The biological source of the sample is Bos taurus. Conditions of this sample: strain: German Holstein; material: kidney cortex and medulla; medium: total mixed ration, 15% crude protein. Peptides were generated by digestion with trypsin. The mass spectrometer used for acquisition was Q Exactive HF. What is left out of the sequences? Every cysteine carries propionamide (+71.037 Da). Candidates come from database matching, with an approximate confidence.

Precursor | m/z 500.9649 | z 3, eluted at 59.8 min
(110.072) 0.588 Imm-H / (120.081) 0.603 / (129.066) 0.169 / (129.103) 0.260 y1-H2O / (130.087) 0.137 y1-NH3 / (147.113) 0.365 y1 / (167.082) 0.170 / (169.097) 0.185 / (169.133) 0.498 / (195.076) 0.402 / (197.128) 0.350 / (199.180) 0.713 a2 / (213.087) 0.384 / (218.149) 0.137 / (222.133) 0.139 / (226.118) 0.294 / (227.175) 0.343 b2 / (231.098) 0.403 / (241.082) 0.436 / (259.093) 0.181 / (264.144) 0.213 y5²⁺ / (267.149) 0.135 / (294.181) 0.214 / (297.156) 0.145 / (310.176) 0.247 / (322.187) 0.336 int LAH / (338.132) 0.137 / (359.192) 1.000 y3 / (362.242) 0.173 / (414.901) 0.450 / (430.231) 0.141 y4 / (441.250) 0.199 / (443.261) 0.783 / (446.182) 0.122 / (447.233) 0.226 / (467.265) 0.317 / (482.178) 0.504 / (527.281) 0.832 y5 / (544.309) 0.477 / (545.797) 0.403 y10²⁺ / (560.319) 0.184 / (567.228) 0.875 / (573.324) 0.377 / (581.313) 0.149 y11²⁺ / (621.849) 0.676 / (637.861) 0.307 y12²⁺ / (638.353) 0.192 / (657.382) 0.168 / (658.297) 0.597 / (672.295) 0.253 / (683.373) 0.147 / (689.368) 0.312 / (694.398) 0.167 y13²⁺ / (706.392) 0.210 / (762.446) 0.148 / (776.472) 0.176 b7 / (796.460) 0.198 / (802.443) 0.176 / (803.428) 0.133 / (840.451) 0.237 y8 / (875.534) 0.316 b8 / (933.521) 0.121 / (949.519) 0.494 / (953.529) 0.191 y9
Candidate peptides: {"ILLAHIDVVPAPDK": 0.99}
PTMs: none; Chemical formula: C70H117N17O19; Calculated monoisotopic mass: 1499.8712 Da; Intensity explained: 33%; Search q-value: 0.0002; From protein: N-fatty-acyl-amino acid synthase/hydrolase PM20D1 (PM20D1, Q2T9M7); Position in protein: 121-134; Species: Bos taurus; Peptide ends: one end was not made by the enzyme